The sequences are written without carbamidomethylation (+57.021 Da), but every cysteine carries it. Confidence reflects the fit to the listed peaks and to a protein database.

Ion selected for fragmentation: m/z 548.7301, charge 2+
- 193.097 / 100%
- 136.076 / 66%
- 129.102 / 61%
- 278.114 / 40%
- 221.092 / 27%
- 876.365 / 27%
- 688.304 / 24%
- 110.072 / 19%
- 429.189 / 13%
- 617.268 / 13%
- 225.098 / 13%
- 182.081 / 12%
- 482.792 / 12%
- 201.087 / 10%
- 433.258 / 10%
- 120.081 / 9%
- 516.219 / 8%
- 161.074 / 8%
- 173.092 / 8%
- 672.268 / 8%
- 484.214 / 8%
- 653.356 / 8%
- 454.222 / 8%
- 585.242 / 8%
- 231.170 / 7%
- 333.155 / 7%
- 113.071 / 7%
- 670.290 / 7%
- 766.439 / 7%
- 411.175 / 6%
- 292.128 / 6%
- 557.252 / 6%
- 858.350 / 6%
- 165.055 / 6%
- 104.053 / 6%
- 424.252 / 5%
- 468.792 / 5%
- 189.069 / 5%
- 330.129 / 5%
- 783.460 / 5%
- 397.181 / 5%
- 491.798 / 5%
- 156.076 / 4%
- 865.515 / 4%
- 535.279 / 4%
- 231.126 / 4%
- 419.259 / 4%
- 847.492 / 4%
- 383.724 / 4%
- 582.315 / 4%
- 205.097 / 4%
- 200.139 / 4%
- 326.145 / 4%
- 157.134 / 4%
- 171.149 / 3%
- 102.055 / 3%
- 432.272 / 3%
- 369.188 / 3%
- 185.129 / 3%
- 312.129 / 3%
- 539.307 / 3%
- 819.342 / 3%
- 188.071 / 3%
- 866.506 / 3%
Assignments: 193.097 -> a(2) | 136.076 -> Imm-Y | 278.114 -> b(3) | 221.092 -> b(2) | 876.365 -> y(8) | 688.304 -> y(6) | 110.072 -> Imm-H | 429.189 -> y(3) | 617.268 -> y(5) | 225.098 -> int(SH) | 516.219 -> y(4) | 161.074 -> int(GM-28) | 173.092 -> int(AT) | 670.290 -> y(6)-18 | 411.175 -> y(3)-18 | 292.128 -> y(2) | 858.350 -> y(8)-18 | 104.053 -> Imm-M | 189.069 -> int(GM) | 397.181 -> int(ATSH) | 205.097 -> y(1) | 326.145 -> int(TSH) | 312.129 -> int(SHS) | 819.342 -> y(7)
Best hit: GYGMATSHSW
Confidence in the match: confident
Molecular formula: C48H65N13O15S | Precursor error: +1.2 ppm | Share of listed intensity explained: 60% | Backbone bonds with an ion: 8 of 9 | Protein: A-kinase anchor protein 8-like (AKAP8L, Q9ULX6) | Position in protein: 60-69 | Observed mass: 1095.446 Da | Order taken from the database: G1-Y2

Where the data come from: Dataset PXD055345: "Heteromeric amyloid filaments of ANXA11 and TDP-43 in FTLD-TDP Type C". Biological source: Homo sapiens. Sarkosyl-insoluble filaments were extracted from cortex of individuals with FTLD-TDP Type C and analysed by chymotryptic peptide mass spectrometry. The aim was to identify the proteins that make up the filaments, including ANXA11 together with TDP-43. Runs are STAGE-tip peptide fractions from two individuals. Peptides were produced with chymotrypsin as the protease. The measurements used Q Exactive Plus as the mass spectrometer and HCD for fragmentation.